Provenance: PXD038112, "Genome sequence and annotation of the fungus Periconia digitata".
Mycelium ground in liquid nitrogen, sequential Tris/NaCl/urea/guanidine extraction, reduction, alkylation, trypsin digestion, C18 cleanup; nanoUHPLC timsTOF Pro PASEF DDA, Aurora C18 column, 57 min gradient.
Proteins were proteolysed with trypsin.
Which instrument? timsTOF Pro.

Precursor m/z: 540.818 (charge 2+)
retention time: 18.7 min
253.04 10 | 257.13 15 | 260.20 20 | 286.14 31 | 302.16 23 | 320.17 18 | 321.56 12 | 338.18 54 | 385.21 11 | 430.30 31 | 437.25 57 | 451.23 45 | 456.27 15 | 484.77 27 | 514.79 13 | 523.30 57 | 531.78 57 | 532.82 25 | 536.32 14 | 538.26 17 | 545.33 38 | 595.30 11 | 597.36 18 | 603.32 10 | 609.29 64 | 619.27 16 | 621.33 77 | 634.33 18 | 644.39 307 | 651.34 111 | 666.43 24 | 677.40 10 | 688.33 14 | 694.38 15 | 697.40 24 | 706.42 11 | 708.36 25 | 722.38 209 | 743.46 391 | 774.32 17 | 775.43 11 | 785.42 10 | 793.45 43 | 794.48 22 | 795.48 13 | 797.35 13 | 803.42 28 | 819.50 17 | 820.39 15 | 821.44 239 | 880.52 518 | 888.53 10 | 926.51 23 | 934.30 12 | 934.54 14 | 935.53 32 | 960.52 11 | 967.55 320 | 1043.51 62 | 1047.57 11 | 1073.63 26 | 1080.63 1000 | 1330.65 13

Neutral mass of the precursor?
Mass (neutral) 1079.621 Da, computed as (m/z − 1.00728) × 2.

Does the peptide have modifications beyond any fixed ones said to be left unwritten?
No, nothing to report.

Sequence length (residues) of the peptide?
Peptide length = 10 residues.

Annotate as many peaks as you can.
260.20 y_2+ | 286.14 internal-VDA | 320.17 b_3-H2O+ | 338.18 b_3+ | 385.21 internal-VVDA | 430.30 y_4+ | 451.23 internal-HVVD | 536.32 b_5+ | 545.33 y_5+ | 644.39 y_6+ | 651.34 b_6+ | 694.38 a_7+ | 722.38 b_7+ | 743.46 y_7+ | 793.45 a_8+ | 821.44 b_8+ | 880.52 y_8+ | 934.54 b_9+ | 967.55 y_9+ | 1080.63 precursor+

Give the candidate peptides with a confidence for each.
LSHVVDAVLK
Chance of being right: 0.99
Other contenders: -

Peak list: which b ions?
b3, b5, b6, b7, b8 and b9.

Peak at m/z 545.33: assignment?
What appears at m/z 545.33 is y_5+, namely the last 5 residues (DAVLK), charge 1+.